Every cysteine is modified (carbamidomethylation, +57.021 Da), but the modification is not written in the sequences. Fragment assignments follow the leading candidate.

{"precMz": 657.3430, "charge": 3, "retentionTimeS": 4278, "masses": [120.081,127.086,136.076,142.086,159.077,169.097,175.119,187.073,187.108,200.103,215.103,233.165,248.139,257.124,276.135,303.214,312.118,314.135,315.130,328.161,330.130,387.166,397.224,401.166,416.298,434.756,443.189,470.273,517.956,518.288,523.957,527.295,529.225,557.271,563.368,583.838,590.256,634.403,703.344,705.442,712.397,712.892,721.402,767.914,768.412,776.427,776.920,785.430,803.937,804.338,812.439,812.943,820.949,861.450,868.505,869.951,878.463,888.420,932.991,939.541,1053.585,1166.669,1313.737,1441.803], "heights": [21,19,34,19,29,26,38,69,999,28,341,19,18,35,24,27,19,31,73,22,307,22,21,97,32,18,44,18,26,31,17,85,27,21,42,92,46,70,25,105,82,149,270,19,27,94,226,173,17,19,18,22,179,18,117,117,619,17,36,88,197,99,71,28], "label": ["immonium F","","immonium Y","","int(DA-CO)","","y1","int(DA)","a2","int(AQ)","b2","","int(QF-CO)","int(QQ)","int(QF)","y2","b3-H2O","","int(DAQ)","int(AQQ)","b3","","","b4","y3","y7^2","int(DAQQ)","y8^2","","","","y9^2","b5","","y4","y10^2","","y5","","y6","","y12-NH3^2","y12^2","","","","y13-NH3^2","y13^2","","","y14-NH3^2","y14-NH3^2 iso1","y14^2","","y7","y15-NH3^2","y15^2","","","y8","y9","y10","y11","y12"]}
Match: DVDAQQFINAYAAFLKR
Posterior probability: 0.99
Other possibilities: -
PTMs: none | Formula: C90H136N24O26 | Theoretical neutral mass: 1969.0058 Da | Source protein: Small ribosomal subunit protein eS19B (rps1902, P79016) | Position in protein: 8-24 | Organism: Schizosaccharomyces pombe | Order taken from the database: D1-V2

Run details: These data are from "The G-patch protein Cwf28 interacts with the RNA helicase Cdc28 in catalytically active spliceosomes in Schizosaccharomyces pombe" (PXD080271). Organism(s): Schizosaccharomyces pombe. The study asks which proteins associate with the essential fission yeast G-patch protein Cwf28, to place it within the spliceosome. Native Cwf28-containing complexes were isolated by tandem affinity purification from a TAP-tagged strain and identified by LC-MS/MS. Two biological replicates were each measured in technical duplicate, with no control pulldown. Sample conditions: strain: h- cwf28-TAP::KanMX4; genotype: Cwf28 C-terminally TAP-tagged; material: tandem affinity purification eluate from cells; treatment: bait: Cwf28-TAP; medium: YE + 5S, 32 °C; extract: tandem affinity purification, tryptic digest. Cleaved with trypsin. The measurements used LTQ Orbitrap Elite as the mass spectrometer and HCD for fragmentation.